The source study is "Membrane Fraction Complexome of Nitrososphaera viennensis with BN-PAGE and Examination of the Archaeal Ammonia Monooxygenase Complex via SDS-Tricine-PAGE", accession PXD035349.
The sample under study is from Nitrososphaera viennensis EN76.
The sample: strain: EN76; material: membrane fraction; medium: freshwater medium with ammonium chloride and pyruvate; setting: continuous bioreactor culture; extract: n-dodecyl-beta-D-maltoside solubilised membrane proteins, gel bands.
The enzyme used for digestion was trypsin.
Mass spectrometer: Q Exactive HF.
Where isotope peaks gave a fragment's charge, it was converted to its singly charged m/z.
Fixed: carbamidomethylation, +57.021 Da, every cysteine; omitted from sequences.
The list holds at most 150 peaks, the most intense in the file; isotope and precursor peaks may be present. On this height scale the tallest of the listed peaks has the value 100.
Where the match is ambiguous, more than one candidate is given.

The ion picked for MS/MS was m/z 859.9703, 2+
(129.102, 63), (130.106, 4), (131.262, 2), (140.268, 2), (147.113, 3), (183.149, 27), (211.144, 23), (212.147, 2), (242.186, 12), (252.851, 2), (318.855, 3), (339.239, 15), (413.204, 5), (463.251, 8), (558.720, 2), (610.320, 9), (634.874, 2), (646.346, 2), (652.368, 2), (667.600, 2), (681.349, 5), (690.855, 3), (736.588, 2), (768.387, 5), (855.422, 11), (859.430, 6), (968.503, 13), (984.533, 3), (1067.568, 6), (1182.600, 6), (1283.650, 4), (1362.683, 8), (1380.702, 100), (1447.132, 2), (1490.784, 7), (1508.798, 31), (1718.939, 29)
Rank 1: PLKPTDVLSSAFGGTTK (confidence 99%)
Elemental formula: C77H127N19O25
Calculated mass: 1717.9251 Da
Precursor error: +0.6 ppm
Backbone bonds with an ion: 11 of 16
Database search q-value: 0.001
From protein: Uncharacterized protein (NVIE_016740, A0A060HS03)
Taxon: Nitrososphaera viennensis
Measured neutral mass: 1717.926 Da
Termini: one end was not made by the enzyme
Stretches of unproven order: P1-L2, S10-A11, G13-T16
Interpreted peaks: 129.102 -> y1-H2O, 130.106 -> y1-H2O 13C, 147.113 -> y1, 183.149 -> a2, 211.144 -> b2, 212.147 -> b2 13C, 242.186 -> internal LK, 339.239 -> b3, 413.204 -> internal PTDV, 463.251 -> y5, 610.320 -> y6, 652.368 -> b6, 690.855 -> y14++, 768.387 -> y8, 855.422 -> y9, 968.503 -> y10, 1067.568 -> y11, 1182.600 -> y12, 1283.650 -> y13, 1362.683 -> y14-H2O, 1380.702 -> y14, 1490.784 -> y15-H2O, 1508.798 -> y15, 1718.939 -> precursor